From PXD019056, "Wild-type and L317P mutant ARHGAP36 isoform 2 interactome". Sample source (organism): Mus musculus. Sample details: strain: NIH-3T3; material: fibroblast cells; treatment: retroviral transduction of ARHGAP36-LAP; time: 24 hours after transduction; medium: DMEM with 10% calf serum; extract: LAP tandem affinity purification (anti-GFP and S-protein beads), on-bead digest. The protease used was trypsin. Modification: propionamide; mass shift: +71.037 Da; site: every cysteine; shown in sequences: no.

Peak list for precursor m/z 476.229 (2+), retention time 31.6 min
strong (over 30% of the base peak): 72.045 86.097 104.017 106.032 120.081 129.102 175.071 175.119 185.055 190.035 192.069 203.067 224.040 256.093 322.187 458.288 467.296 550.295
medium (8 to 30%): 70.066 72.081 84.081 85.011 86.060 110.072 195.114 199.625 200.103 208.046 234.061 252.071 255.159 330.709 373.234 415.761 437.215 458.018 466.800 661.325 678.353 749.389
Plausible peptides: {"DSAQLDFR": "99%"}
Molecular formula: C40H62N12O15
Calculated mass: 950.4458 Da
Explained intensity: 37%
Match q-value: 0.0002
Protein match: RNA binding motif protein 6 (Rbm6, S4R1W5)
Residues: 109-116
Organism: Mus musculus
Identified fragments: 86.097 [imm. L/I] | 120.081 [imm. F] | 175.071 [a2+] | 175.119 [y1+] | 185.055 [b2-H2O+] | 203.067 [b2+] | 256.093 [b3-H2O+] | 322.187 [y2+] | 437.215 [y3+] | 550.295 [y4+] | 661.325 [y5-NH3+] | 678.353 [y5+] | 749.389 [y6+]